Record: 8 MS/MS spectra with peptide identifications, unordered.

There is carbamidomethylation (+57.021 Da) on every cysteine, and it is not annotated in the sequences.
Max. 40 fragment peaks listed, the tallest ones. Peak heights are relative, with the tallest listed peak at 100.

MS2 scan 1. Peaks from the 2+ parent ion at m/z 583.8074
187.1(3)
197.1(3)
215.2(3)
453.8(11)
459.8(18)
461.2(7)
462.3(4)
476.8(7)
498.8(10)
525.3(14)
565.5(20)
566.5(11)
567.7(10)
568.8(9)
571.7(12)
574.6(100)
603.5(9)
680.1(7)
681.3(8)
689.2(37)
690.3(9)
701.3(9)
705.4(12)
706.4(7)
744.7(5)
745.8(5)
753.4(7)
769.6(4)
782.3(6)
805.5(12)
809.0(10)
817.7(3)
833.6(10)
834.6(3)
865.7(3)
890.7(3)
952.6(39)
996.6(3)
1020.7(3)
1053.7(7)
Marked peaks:
- y3+, 461.2
- y4+, 574.6
- y5+, 705.4
- y6+, 833.6
- y7+, 996.6
- y7++, 498.8
- y8+, 1053.7
- b8+, 1020.7
- b7-NH3+, 817.7
Best candidate: IGYQMLQWK
Confidence: very strong, 99%
Other contenders: none found
Error: +4.2 ppm | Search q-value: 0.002 | Protein's organism: Staphylococcus aureus

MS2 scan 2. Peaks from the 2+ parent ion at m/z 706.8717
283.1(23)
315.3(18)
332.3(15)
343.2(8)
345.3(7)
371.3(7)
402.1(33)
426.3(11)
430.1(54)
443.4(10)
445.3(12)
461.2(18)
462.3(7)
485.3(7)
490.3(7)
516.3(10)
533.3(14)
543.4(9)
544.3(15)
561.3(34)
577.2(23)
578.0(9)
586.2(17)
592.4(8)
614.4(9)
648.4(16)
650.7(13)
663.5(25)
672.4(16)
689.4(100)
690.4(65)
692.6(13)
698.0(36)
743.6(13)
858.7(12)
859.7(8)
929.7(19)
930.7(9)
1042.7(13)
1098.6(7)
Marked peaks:
- y3+, 315.3
- y4+, 443.4
- y6+, 614.4
- y7+, 743.6
- y8+, 858.7
- y8++, 430.1
- y9+, 929.7
- y10+, 1042.7
- y11++, 586.2
- y12++, 650.7
- b3+, 371.3
- b10+, 1098.6
- y4-NH3+, 426.3
- a3+, 343.2
- prec-H2O++, 698.0
- y8+ 13C, 859.7
- y9+ 13C, 930.7
Best candidate: IEQLADEGNKPAK
Confidence: very strong, 99%
Other contenders: none found
Error: -1.3 ppm | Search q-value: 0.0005 | Protein's organism: Staphylococcus aureus

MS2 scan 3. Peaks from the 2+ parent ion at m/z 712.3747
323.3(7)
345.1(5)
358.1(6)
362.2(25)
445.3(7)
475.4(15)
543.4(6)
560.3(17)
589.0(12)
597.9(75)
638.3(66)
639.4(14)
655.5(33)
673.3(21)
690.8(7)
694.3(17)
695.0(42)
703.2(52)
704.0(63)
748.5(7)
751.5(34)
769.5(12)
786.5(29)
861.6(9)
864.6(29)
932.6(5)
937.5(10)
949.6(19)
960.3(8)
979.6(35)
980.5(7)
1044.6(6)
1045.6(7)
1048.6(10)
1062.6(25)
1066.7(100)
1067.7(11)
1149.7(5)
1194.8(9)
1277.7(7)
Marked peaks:
- y3+, 362.2
- y4+, 475.4
- y5+, 638.3
- y6+, 751.5
- y7+, 864.6
- y8+, 979.6
- y9+, 1066.7
- y10+, 1194.8
- y10++, 597.9
- y11++, 655.5
- b3+, 358.1
- b4+, 445.3
- b5+, 560.3
- b6+, 673.3
- b7+, 786.5
- b8+, 949.6
- b9+, 1062.6
- b10+, 1149.7
- b11+, 1277.7
- y3-NH3+, 345.1
- y9-H2O+, 1048.6
- y10-H2O++, 589.0
- b5-NH3+, 543.4
- b7-NH3+, 769.5
- b8-NH3+, 932.6
- b9-H2O+, 1044.6
- b9-NH3+, 1045.6
- prec-H2O++, 703.2
- y5+ 13C, 639.4
- y8+ 13C, 980.5
- y9+ 13C, 1067.7
Best candidate: NDKSDLIYISQK
Confidence: very strong, 99%
Other contenders: none found
Error: -0.4 ppm | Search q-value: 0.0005 | Protein's organism: Staphylococcus aureus

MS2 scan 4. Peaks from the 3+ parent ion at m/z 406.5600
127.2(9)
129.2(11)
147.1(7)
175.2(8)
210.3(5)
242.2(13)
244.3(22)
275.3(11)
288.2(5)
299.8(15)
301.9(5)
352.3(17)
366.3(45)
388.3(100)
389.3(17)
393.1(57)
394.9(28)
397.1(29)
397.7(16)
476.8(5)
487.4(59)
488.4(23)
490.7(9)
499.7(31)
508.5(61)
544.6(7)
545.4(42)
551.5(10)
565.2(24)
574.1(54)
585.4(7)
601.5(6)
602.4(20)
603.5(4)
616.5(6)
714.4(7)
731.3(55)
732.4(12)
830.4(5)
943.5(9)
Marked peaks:
- y1+, 147.1
- y2+, 275.3
- y3+, 388.3
- y4+, 487.4
- y5+, 616.5
- y8++, 508.5
- y9++, 574.1
- b5+, 602.4
- b5++, 301.9
- b6+, 731.3
- b7+, 830.4
- b8+, 943.5
- y1-H2O+, 129.2
- y5-H2O++, 299.8
- b6-NH3+, 714.4
- a2+, 175.2
- y4++ or y6+++, 244.3
- y3+ 13C, 389.3
- y4+ 13C, 488.4
- b5+ 13C, 603.5
- b6+ 13C, 732.4
Best candidate: AMRENEVIKK
Confidence: very strong, 99%
Other contenders: none found
Error: -1.3 ppm | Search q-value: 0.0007

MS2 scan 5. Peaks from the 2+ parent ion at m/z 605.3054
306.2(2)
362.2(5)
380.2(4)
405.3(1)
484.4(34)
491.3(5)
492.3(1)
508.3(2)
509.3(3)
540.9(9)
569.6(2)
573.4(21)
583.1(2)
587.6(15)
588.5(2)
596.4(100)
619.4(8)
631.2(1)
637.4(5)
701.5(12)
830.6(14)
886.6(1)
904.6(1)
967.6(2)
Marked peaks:
- y3+, 405.3
- y5+, 573.4
- y6+, 701.5
- y7+, 830.6
- y8++, 484.4
- y9++, 540.9
- b3+, 380.2
- b4+, 509.3
- b5+, 637.4
- b8+, 904.6
- b3-H2O+, 362.2
- b4-H2O+, 491.3
- b5-H2O+, 619.4
- prec-H2O++, 596.4
- b4-H2O+ 13C, 492.3
Best candidate: EIHEQPAVMR
Confidence: very strong, 99%
Other contenders: none found
Error: -0.8 ppm | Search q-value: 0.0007 | Protein's organism: Staphylococcus aureus

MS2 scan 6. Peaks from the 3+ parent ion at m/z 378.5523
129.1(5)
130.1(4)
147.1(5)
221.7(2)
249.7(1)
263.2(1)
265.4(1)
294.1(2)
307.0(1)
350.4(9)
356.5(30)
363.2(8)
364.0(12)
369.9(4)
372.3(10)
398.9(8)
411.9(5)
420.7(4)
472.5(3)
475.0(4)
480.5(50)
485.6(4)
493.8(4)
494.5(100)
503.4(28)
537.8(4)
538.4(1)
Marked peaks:
- y1+, 147.1
- b6++, 372.3
- b7++, 420.7
- b8++, 494.5
- y8-H2O++, 480.5
- b6-H2O++, 363.2
Best candidate: RRESLTPFK
Confidence: very strong, 98%
Other contenders: none found
Error: -0.2 ppm | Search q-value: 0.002 | Protein's organism: Staphylococcus aureus

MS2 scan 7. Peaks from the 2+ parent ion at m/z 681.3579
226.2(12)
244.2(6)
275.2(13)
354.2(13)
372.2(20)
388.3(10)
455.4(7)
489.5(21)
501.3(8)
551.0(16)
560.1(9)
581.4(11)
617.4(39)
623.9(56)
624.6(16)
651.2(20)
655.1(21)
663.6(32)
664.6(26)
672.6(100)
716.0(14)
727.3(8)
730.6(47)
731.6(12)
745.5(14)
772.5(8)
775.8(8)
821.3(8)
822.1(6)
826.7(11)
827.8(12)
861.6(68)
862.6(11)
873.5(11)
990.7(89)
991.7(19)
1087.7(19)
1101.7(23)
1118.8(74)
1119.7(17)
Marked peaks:
- y3+, 275.2
- y4+, 388.3
- y5+, 489.5
- y6+, 617.4
- y7+, 730.6
- y8+, 861.6
- y9+, 990.7
- y10+, 1118.8
- y10++, 560.1
- y11++, 623.9
- b2+, 244.2
- b3+, 372.2
- b4+, 501.3
- b6+, 745.5
- b7+, 873.5
- b9+, 1087.7
- y10-NH3+, 1101.7
- y10-H2O++, 551.0
- b2-H2O+, 226.2
- b3-H2O+, 354.2
- b6-H2O+, 727.3
- prec-H2O++, 672.6
- y7+ 13C, 731.6
- y8+ 13C, 862.6
- y9+ 13C, 991.7
- y10+ 13C, 1119.7
Best candidate: DKQEMLQTIGAK
Confidence: very strong, 99%
Other contenders: none found
Error: -0.6 ppm | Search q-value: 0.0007 | Protein's organism: Staphylococcus aureus

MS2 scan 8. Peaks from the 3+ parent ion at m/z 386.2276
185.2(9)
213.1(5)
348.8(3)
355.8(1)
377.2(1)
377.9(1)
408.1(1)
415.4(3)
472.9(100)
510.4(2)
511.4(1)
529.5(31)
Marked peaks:
- y7++, 415.4
- y8++, 472.9
- y9++, 529.5
- b2+, 213.1
- a2+, 185.2
Best candidate: VIDLLRDNAK
Confidence: strong, 90%
Other contenders: none found
Error: -0.2 ppm | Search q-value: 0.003 | Protein's organism: Staphylococcus aureus

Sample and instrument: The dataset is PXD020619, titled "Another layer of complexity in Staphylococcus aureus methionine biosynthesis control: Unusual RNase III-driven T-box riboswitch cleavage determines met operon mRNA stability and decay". The sample derives from Staphylococcus aureus subsp. aureus str. Newman. The protease used was trypsin. Fragment m/z values are accurate only to about 0.5.